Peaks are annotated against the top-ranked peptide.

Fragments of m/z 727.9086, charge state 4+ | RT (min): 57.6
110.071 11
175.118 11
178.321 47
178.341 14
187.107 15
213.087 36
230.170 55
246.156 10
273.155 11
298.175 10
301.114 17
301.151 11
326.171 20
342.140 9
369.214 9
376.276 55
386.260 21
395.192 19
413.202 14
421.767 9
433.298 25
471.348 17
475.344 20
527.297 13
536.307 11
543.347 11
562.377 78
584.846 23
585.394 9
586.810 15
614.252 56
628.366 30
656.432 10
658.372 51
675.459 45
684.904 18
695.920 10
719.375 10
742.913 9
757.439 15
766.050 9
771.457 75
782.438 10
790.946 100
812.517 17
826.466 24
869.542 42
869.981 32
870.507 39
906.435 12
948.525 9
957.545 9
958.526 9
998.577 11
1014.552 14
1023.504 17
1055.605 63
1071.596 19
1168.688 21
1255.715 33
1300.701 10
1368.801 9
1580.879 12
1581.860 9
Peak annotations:
y13^2+: 790.946
y3: 562.377
b6: 771.457
y8: 1055.605
tag ion: 230.170
y1: 376.276
y4: 675.459
y6: 869.542
internal PD: 213.087
y10: 1255.715
y15^2+: 869.981
y10^2+: 628.366
y14^2+: 826.466
y9^2+: 584.846
y9: 1168.688
y2: 475.344
internal PDI: 326.171
b10: 1071.596
y11^2+: 684.904
y5: 812.517
internal GGAD: 301.114
b2: 471.348
internal VS: 187.107
internal PDIS: 413.202
b10-H2O^2+: 527.297
y13: 1580.879
b10^2+: 536.307
H immonium: 110.071
y7: 998.577
internal K[TMT6plex]GGA: 543.347
internal VSGG: 301.151
b5: 656.432
y13-NH3^2+: 782.438
b4: 585.394
b8: 957.545
y11: 1368.801
Top candidate: IK[TMT6plex]GGADVSGGVSAPDISLGEGHLSVK[TMT6plex]
Probability correct: 99%
Molecular formula: C121[13C]8H216N32[15N]2O41
Calculated mass: 2907.6071 Da
From protein: Neuroblast differentiation-associated protein AHNAK (AHNAK, Q09666)
Observed mass: 2907.605 Da
Residues whose order the peaks leave open: I1-K2, V7-S8, P14-D15

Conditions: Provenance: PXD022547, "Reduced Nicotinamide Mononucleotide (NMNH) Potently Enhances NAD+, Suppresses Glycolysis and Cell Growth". The sample was prepared from Homo sapiens. Conditions of this sample: material: cultured cells. enzyme=trypsin. Fragment spectra were generated by HCD and measured on Orbitrap Fusion Lumos.